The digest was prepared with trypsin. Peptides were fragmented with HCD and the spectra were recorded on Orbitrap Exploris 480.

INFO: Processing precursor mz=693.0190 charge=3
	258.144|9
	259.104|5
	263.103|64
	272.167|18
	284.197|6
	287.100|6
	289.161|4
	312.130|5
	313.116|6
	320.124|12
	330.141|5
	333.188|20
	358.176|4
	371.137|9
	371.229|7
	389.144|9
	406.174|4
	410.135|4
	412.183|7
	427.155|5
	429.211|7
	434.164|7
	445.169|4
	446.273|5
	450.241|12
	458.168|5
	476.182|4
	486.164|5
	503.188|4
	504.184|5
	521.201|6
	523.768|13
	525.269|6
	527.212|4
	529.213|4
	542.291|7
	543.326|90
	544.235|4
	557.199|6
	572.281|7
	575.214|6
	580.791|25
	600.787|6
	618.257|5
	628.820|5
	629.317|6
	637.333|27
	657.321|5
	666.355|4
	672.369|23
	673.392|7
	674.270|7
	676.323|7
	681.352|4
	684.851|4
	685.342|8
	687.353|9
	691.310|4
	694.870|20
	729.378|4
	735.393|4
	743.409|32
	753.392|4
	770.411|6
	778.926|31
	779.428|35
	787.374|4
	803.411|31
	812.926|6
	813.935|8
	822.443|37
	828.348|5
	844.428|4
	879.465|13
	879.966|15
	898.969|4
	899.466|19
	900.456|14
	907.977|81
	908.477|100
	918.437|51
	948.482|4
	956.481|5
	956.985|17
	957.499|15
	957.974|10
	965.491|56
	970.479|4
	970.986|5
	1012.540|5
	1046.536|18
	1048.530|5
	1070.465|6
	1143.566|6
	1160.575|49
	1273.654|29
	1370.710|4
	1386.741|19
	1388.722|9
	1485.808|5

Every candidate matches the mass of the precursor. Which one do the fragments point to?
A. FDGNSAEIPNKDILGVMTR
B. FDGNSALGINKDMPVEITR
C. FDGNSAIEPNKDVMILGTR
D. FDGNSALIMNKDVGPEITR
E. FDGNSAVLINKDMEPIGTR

FDGNSAVLINKDMEPIGTR, choice E. The b and y ions that match come to 11 for A, 11 for B, 13 for C, 12 for D and 26 for E.

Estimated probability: 0.99
Assignments: 258.144: internal SAV, 259.104: internal GNS, 263.103: b2, 272.167: y5 2+, 284.197: internal AVL, 287.100: internal DGN, 320.124: b3, 330.141: internal GNSA, 333.188: y3, 358.176: internal NKD, 371.229: internal SAVL, 406.174: a4, 434.164: b4, 446.273: y4, 503.188: b5-H2O, 521.201: b5, 523.768: y9 2+, 543.326: y5, 572.281: y10-NH3 2+, 575.214: b6-NH3, 580.791: y10 2+, 628.820: b12-H2O 2+, 629.317: b12-H2O 2+ isotope, 637.333: y11 2+, 672.369: y6, 691.310: b7, 743.409: y13 2+, 770.411: y14-NH3 2+, 778.926: y14 2+, 779.428: y14 2+ isotope, 803.411: y7, 813.935: y15-NH3 2+, 822.443: y15 2+, 879.465: y16 2+, 879.966: y16 2+ isotope, 898.969: y17-H2O 2+, 899.466: b9-H2O, 900.456: b9-NH3, 907.977: y17 2+, 908.477: y17 2+ isotope, 918.437: y8, 956.481: y18-H2O 2+, 956.985: y18-NH3 2+, 965.491: y18 2+, 1046.536: y9, 1160.575: y10, 1273.654: y11, 1386.741: y12, 1485.808: y13